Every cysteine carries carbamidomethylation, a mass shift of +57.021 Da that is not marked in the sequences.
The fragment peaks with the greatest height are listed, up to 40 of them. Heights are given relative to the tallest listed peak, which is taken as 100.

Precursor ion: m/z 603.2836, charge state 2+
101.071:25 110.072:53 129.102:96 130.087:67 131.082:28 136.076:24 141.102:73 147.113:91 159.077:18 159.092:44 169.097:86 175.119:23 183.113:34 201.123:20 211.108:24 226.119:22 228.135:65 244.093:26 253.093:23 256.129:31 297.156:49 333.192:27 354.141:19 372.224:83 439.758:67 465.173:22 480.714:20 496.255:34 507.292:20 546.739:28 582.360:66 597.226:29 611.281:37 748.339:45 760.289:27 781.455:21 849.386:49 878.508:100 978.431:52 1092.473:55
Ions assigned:
imm. H: 110.072
y1-H2O: 129.102
y1-NH3: 130.087
imm. Y: 136.076
y1: 147.113
imm. W: 159.092
b2-NH3: 211.108
b2: 228.135
internal NE: 244.093
internal HD: 253.093
y2: 333.192
internal THD: 354.141
internal DYW: 465.173
y7-H2O^2+: 480.714
y3: 496.255
y8^2+: 546.739
y4: 611.281
y5: 748.339
y6: 849.386
y7: 978.431
y8: 1092.473
Peptide matches:
* INETHDYWK, 99%
Modifications: none | Elemental formula: C55H76N14O17 | Precursor error: +1.1 ppm | Matched intensity: 52% | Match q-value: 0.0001 | Measured neutral mass: 1204.553 Da | Cleavage: one end was not made by the enzyme | Order not fixed by the main ion series: none

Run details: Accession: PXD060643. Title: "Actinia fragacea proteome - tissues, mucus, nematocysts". Taxonomy: Actinia fragacea. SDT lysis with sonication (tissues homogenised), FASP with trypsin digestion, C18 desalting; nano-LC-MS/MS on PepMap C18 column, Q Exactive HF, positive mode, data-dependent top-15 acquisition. Recorded for this sample: extract: SDT buffer protein extract, trypsin digest. Proteins were proteolysed with trypsin. Peptides were fragmented with HCD and the spectra were recorded on Q Exactive HF.